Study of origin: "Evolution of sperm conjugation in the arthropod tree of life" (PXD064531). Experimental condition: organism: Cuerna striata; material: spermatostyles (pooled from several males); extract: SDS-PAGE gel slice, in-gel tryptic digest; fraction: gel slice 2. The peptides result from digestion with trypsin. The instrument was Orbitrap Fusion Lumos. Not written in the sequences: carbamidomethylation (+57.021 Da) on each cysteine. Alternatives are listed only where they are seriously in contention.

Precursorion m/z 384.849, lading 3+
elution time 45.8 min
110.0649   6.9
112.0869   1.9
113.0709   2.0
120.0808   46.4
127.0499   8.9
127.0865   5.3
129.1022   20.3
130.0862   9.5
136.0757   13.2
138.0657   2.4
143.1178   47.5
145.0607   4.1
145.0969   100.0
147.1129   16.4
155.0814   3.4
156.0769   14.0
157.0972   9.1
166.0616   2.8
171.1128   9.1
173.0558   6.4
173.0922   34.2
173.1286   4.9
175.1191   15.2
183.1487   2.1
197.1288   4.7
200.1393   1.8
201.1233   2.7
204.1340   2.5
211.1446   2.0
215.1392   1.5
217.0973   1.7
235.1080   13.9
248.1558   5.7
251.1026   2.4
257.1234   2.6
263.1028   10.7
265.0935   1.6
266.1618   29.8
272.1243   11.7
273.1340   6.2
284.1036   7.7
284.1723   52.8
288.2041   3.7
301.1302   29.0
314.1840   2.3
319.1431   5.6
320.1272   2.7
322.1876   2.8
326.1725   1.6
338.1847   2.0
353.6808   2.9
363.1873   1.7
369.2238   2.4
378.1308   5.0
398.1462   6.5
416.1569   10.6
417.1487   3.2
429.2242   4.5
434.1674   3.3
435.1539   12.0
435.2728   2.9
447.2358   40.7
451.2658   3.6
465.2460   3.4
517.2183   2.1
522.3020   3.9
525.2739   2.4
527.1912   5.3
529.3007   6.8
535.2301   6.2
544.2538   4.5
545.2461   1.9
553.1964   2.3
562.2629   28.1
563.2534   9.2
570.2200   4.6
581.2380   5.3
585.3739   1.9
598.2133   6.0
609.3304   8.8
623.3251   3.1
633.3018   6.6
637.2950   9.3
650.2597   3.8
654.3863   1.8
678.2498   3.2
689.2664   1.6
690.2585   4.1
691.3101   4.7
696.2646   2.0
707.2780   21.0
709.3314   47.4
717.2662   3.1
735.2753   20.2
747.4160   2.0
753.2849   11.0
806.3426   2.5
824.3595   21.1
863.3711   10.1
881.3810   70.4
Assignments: {"y1": 147.1129, "y2": 284.1723, "y3": 447.2358, "y4": 562.2629, "y5": 709.3314, "y6": 824.3595, "y7": 881.3810, "b2": 173.0922, "y1-H2O": 129.1022, "y1-NH3": 130.0862, "y2-H2O": 266.1618, "y3-H2O": 429.2242, "y4-H2O": 544.2538, "y6-H2O": 806.3426, "y7-H2O": 863.3711, "b2-H2O": 155.0814, "a2": 145.0969, "int. AV-CO": 143.1178, "int. GD-CO": 145.0607, "int. VG": 157.0972, "int. AV": 171.1128, "int. GD": 173.0558, "int. DF-CO": 235.1080, "int. DF": 263.1028, "int. VGD": 272.1243, "int. YH-CO": 273.1340, "int. YH": 301.1302, "int. GDF": 320.1272, "int. DFD": 378.1308, "int. DYH": 416.1569, "int. GDFD": 435.1539, "imm(F)": 120.0808, "imm(Y)": 136.0757}
Assignment: TAVGDFDYHK
Confidence: secure, 99%
Molecular formula: C52H73N13O17 | Calculated mass: 1151.5247 Da | Bond coverage: 8 of 9 | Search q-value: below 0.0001 | Protein match: Uncharacterized protein (g.24524, A0A1B6FXI1) | Observed mass: 1151.525 Da